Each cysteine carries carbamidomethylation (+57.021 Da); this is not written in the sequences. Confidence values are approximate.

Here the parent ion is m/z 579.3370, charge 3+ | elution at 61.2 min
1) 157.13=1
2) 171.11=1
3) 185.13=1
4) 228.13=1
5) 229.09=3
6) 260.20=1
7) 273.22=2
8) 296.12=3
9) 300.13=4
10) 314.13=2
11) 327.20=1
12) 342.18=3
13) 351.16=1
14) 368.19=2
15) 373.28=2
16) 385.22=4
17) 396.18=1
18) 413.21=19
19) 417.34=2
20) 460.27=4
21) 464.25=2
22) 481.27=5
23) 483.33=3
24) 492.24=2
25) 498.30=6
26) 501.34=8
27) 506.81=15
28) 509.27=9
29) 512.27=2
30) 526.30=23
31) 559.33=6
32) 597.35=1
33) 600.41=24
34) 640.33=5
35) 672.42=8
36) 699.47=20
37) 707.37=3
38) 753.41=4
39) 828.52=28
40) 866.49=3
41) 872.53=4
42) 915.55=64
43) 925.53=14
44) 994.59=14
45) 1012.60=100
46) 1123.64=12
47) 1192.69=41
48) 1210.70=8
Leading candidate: IANNLPTPSEVVQLLK
Reliability: 0.99
Chemical formula: C78H134N20O24 | Matched intensity: 85% | Bonds covered: 11 of 15
Explained peaks: 157.13 a2+; 185.13 b2+; 228.13 int NL; 229.09 int NN; 260.20 y2+; 296.12 int PSE-H2O; 300.13 int ANN; 314.13 int PSE; 327.20 int VVQ; 342.18 int NNL; 373.28 y3+; 385.22 a4+; 396.18 b4-NH3+; 413.21 b4+; 483.33 y4-H2O+; 498.30 a5+; 501.34 y4+; 506.81 y9++; 509.27 b5-NH3+; 512.27 int PSEVV; 526.30 b5+; 600.41 y5+; 640.33 int PSEVVQ; 699.47 y6+; 707.37 b7-NH3+; 828.52 y7+; 915.55 y8+; 994.59 y9-H2O+; 1012.60 y9+; 1192.69 y11-H2O+; 1210.70 y11+

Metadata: Proteolysis: trypsin. Acquired on Q Exactive.